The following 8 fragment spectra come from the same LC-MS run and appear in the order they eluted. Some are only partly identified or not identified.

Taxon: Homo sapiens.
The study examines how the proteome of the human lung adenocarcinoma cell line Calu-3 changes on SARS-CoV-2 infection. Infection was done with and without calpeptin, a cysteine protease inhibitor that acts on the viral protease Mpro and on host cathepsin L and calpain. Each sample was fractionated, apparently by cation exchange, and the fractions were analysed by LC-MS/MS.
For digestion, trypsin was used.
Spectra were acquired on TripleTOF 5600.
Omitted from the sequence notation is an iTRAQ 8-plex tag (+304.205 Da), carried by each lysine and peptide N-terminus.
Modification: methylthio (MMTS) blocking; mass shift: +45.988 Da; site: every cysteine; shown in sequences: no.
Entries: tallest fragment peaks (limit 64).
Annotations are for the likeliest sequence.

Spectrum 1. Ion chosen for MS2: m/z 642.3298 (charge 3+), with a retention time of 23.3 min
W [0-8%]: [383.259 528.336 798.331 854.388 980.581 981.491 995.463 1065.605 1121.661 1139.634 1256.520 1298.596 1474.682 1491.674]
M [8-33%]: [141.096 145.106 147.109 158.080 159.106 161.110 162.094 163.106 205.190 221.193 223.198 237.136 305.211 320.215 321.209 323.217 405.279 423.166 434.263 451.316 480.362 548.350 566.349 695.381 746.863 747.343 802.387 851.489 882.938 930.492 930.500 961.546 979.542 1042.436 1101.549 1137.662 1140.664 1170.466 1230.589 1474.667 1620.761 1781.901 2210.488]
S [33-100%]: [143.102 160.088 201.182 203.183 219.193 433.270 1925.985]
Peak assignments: 451.316 -> y1; 566.349 -> y2; 695.381 -> y3; 746.863 -> y10++; 433.270 -> b1; 930.492 -> b5; 1101.549 -> b7; 1230.589 -> b8; 1474.667 -> b10; 1474.682 -> y10-H2O; 405.279 -> a1; 305.211 -> whole tag
Potential peptides:
#1 QPREDGNEEDK [99%]
Theoretical neutral mass: 1923.9748 Da

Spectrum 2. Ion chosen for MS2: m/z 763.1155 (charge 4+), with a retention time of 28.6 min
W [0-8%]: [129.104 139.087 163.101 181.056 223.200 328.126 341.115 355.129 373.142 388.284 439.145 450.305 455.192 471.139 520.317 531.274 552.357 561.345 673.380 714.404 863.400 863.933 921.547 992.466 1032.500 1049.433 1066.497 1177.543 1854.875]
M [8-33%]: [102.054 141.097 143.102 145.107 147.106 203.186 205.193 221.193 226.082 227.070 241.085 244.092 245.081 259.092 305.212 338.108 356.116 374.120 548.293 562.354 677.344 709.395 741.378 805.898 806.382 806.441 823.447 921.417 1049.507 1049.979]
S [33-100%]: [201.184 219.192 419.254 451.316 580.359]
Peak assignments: 451.316 -> y1; 580.359 -> y2; 709.395 -> y3; 823.447 -> y4; 419.254 -> b1; 548.293 -> b2; 677.344 -> b3; 806.382 -> b4; 921.417 -> b5; 741.378 -> b7++; 805.898 -> b8++; 1854.875 -> b10; 992.466 -> b11++; 1049.979 -> b12++; 562.354 -> y2-H2O; 1049.507 -> y6-NH3; 1177.543 -> y7-H2O; 531.274 -> b2-NH3; 244.092 -> internal-DQ; 259.092 -> internal-EE; 374.120 -> internal-EED; 102.054 -> imm E; 305.212 -> whole tag
Potential peptides:
#1 NEEEDQKEDEEDQNEEK [99%]
Theoretical neutral mass: 3048.4412 Da

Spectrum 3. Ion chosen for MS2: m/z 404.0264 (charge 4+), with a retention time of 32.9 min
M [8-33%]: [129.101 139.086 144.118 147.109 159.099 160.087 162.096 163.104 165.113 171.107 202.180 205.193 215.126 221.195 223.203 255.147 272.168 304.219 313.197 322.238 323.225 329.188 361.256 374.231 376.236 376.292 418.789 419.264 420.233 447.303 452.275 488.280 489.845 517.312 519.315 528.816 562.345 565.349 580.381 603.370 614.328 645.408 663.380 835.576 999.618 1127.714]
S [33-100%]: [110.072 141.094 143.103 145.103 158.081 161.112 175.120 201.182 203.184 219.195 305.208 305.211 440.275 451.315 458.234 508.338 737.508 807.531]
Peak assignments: 451.315 -> y1; 508.338 -> y2; 737.508 -> b1; 418.789 -> b2++; 447.303 -> b3++; 305.211 -> whole tag
Potential peptides:
#1 KVGIVGK [90%]
Theoretical neutral mass: 1612.0804 Da

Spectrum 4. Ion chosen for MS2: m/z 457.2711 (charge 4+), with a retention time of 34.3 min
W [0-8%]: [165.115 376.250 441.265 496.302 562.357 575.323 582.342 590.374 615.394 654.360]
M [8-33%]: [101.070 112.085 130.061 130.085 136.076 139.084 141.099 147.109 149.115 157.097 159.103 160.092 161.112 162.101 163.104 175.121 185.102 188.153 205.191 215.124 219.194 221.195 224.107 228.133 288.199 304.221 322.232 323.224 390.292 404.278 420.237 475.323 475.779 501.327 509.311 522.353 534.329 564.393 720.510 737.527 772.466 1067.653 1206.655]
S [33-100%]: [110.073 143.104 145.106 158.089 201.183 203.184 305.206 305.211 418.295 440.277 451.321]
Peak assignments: 451.321 -> y1; 720.510 -> y3; 475.779 -> y5++; 575.323 -> y7++; 1206.655 -> y8; 654.360 -> y9++; 418.295 -> b1; 501.327 -> b2-H2O; 390.292 -> a1; 101.070 -> imm Q; 112.085 -> imm R-NH3; 305.211 -> whole tag
Potential peptides:
#1 ITTGAQDDLRK [99%]
Theoretical neutral mass: 1825.0519 Da

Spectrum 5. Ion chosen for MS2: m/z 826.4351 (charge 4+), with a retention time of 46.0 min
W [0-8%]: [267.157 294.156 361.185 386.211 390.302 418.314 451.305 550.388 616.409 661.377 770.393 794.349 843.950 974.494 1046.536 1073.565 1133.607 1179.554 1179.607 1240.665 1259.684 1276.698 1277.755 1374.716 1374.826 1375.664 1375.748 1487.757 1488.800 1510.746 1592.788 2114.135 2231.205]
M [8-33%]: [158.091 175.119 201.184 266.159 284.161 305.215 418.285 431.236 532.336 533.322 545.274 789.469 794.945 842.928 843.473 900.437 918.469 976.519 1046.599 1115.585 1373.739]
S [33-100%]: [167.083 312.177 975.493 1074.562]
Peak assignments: 175.119 -> y1; 312.177 -> y2; 842.928 -> y15++; 532.336 -> b2; 661.377 -> b3; 918.469 -> b5; 975.493 -> b6; 1074.562 -> b7; 158.091 -> y1-NH3; 1240.665 -> b9-H2O; 1487.757 -> b11-NH3; 390.302 -> a1; 284.161 -> internal-VPS; 361.185 -> internal-VFN
Potential peptides:
#1 LNEQEGVPSVFNPPPSRPLQVNTADHR [90%]
Theoretical neutral mass: 3301.7110 Da

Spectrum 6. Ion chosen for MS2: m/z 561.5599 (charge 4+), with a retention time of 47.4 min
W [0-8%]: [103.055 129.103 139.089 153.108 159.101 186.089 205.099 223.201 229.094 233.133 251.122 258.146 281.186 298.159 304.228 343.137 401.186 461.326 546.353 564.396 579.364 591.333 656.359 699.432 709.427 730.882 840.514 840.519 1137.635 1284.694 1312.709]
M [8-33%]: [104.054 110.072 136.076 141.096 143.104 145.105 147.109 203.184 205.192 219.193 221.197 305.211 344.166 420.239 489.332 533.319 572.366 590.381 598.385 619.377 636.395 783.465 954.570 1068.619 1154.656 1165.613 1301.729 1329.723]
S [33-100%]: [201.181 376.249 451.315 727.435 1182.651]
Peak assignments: 451.315 -> y1; 636.395 -> y3; 783.465 -> y4; 376.249 -> b1; 489.332 -> b2; 590.381 -> b3; 727.435 -> b4; 840.519 -> b5; 954.570 -> b6; 1068.619 -> b7; 1182.651 -> b8; 1329.723 -> b9; 730.882 -> b10++; 619.377 -> y3-NH3; 572.366 -> b3-H2O; 709.427 -> b4-H2O; 1165.613 -> b8-NH3; 1312.709 -> b9-NH3; 656.359 -> b9-H2O++; 1154.656 -> a8; 1301.729 -> a9; 229.094 -> internal-NN; 343.137 -> internal-NNN; 104.054 -> imm M; 110.072 -> imm H; 305.211 -> whole tag
Potential peptides:
#1 AITHLNNNFMFGQK [99%]
Theoretical neutral mass: 2242.2142 Da

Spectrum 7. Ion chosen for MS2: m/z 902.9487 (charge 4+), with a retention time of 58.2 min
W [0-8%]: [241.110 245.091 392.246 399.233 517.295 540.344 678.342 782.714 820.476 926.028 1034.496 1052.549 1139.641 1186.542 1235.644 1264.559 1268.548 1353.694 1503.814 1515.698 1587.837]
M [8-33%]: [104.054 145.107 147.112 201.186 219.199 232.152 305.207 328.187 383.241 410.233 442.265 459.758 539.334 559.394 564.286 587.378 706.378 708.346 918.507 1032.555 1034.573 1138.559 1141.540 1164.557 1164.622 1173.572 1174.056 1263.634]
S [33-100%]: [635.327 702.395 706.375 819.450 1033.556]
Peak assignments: 539.334 -> y5; 702.395 -> y6; 1138.559 -> y10; 1173.572 -> y18++; 782.714 -> y18+++; 392.246 -> b1; 564.286 -> b3; 635.327 -> b4; 706.375 -> b5; 819.450 -> b6; 918.507 -> b7; 1033.556 -> b8; 1263.634 -> b10; 1034.496 -> y9-NH3; 1164.557 -> y18-H2O++; 328.187 -> internal-IVD; 104.054 -> imm M
Potential peptides:
#1 SGDAAIVDMVPGKPM(ox)CVESFSDYPPLGR [80%]
#2 SGDAAIVDM(ox)VPGKPMCVESFSDYPPLGR [5%]
The site of the modification is ambiguous.

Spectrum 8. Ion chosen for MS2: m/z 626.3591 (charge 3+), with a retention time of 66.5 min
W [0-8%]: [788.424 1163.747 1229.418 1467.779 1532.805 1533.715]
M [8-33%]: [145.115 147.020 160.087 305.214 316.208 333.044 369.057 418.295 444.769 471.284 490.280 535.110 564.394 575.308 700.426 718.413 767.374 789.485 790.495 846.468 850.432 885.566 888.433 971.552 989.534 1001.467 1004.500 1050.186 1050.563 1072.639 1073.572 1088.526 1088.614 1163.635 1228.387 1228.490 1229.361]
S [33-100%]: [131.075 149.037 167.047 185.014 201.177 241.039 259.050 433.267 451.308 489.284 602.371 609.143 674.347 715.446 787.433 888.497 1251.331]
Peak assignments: 674.347 -> y6; 787.433 -> y7; 888.497 -> y8; 989.534 -> y9; 1088.614 -> y10; 433.267 -> b1; 789.485 -> b5; 700.426 -> b4-H2O; 1072.639 -> b8-H2O; 305.214 -> whole tag
Potential peptides:
#1 QVVSAVTTLVEAAER [90%]
Theoretical neutral mass: 1876.0572 Da